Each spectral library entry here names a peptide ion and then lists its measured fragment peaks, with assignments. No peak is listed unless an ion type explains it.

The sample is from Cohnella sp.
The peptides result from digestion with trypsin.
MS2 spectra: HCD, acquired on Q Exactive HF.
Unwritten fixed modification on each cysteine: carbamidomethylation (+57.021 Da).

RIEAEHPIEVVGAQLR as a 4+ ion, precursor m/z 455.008
101.072|9 immonium Q
102.056|6 immonium E
110.072|11 immonium H
127.087|3 b2-NH3++
158.093|3 y1-NH3
175.119|18 y1
257.125|3 internal GAQ
271.177|3 y2-NH3
288.203|10 y2
340.187|8 internal PIE
348.202|2 internal HPI
368.690|10 b6++
399.238|6 b3
416.262|15 y3
439.257|4 internal PIEV
473.760|16 b8++
487.303|9 y4
527.291|5 y5-NH3
538.281|100 b9++
544.320|84 y5
587.815|36 b10++
599.317|3 b5
665.858|4 b12++
736.373|23 b6
Estimated confidence: near certain, 99%

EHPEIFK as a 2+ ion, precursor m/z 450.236
102.055|10 a1
110.072|46 immonium H
120.081|32 immonium F
129.103|91 y1-H2O
130.087|46 y1-NH3
147.113|73 y1
239.113|14 a2
249.099|87 b2-H2O
267.109|66 b2
294.182|19 y2
340.187|30 internal PEI
385.713|10 y6++
407.267|15 y3
441.236|21 precursor-H2O++
475.195|6 b4-H2O
487.255|10 internal PEIF
536.310|5 y4
588.282|9 b5-H2O
606.294|7 b5
633.362|100 y5
Estimated confidence: near certain, 99%